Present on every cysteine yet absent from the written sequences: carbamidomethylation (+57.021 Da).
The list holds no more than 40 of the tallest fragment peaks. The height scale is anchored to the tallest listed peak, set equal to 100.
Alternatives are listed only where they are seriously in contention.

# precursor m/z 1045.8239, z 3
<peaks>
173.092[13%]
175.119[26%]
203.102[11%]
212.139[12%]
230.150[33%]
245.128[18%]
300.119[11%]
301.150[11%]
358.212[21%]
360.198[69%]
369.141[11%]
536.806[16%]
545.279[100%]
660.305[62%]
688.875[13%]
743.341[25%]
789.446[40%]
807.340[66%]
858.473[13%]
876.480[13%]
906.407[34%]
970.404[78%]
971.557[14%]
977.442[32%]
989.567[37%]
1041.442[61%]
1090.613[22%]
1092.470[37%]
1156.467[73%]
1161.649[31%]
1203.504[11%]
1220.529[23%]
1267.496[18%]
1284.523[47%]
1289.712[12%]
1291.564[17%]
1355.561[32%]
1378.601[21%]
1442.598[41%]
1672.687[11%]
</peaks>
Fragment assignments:
- 545.279: y5
- 970.404: y8
- 1156.467: y10
- 360.198: y3
- 807.340: y7
- 660.305: y6
- 1041.442: y9
- 1284.523: y11
- 1442.598: y13
- 789.446: b7
- 989.567: b9
- 1092.470: y10-CH4SO
- 906.407: y8-CH4SO
- 230.150: internal TK
- 1355.561: y12
- 977.442: y9-CH4SO
- 1161.649: b11
- 175.119: y1
- 743.341: y7-CH4SO
- 1220.529: y11-CH4SO
- 1090.613: b10
- 1378.601: y13-CH4SO
- 358.212: internal PFI
- 245.128: internal PF
- 1267.496: y11-NH3
- 1291.564: y12-CH4SO
- 536.806: b10-H2O++
- 971.557: b9-H2O
- 173.092: internal TA
- 876.480: b8
- 688.875: b13++
- 858.473: b8-H2O
- 1289.712: b12
- 212.139: internal TK-H2O
- 203.102: b2
- 301.150: internal TAQ
- 1672.687: y15
Proposed peptide: TTTKPFISITAQSSTESAQDAYM(ox)DGQGQR (prob. 0.99)
Formula: C130H207N37O51S | Theoretical neutral mass: 3134.4462 Da | Explained intensity: 97% | Source protein: Disks large-associated protein 1 (Dlgap1, Q9D415) | Residues: 565-593 | Neutral mass: 3134.450 Da

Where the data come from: Species sampled: Mus musculus. Sample details: genotype: PSD95-GFP knock-in, Cre in vGAT inhibitory neurons; neuron type: inhibitory; extract: GFP nanobody pull-down of PSD95 complexes. The digesting enzyme was trypsin. Instrument: LTQ, HCD.